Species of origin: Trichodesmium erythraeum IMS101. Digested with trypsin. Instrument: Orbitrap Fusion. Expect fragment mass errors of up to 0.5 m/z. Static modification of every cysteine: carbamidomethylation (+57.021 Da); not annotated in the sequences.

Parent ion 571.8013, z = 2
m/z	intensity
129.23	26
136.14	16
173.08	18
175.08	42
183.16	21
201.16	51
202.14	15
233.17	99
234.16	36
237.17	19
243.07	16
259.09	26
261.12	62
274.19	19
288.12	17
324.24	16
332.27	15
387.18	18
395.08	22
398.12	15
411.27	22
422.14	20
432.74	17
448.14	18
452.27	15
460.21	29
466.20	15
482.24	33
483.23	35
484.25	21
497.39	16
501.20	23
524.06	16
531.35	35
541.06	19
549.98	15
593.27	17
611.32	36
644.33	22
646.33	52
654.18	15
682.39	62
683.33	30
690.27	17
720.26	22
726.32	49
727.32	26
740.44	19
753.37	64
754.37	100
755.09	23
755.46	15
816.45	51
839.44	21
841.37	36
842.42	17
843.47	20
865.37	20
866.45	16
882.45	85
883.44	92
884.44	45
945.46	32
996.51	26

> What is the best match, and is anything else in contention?
FLEAAEAHVR
Estimated confidence: 0.99
Could also be: nothing close

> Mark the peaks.
175.08	y1
233.17	a2
243.07	b2-H2O
261.12	b2
274.19	y2
411.27	y3
482.24	y4
593.27	y5-H2O
611.32	y5
682.39	y6
683.33	y6+i
753.37	y7
865.37	y8-NH3
882.45	y8

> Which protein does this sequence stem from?
Large ribosomal subunit protein uL1 (rplA, Q119S7), residues 38 to 47.